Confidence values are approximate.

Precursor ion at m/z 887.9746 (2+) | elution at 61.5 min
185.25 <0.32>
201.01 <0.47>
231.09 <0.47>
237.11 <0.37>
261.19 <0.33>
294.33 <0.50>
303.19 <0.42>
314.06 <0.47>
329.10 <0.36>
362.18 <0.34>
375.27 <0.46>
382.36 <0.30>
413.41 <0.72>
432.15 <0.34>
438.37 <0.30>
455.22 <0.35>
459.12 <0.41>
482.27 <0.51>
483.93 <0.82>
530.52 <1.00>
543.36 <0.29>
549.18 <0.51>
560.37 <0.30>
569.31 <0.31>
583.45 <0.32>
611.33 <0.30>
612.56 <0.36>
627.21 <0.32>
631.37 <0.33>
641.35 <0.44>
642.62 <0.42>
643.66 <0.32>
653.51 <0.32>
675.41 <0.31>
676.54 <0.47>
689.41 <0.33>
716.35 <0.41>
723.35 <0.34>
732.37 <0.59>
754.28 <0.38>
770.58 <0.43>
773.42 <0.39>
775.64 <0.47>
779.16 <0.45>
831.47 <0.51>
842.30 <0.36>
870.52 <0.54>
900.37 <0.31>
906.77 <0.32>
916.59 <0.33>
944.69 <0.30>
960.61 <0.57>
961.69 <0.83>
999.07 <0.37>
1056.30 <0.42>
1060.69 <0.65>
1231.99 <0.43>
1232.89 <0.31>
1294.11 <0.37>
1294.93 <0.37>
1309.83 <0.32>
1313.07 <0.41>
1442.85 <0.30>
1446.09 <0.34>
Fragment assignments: b2 201.01 | y2 261.19 | y3 362.18 | y5 or y10++ 530.52 | y6 631.37 | b7 716.35 | y7 732.37 | y8 831.47 | b9 944.69 | y9 960.61
Likeliest peptide: VTETLTAVEVTTPATNK (confidence 99%)
Modified residues: none; Matched intensity: 18%; Backbone bonds with an ion: 8 of 16; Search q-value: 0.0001; Source protein: Cupin type-2 domain-containing protein (DR_1804, Q9RTG0); Position in protein: 113-129; Neutral mass: 1773.935 Da; Residues the ladder does not order: V1-T2, E3-A7, T12-A14, N16-K17

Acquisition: The digesting enzyme was trypsin. The experiment used HCD for fragmentation. Fragment masses are of low resolution, good to about 0.5 m/z.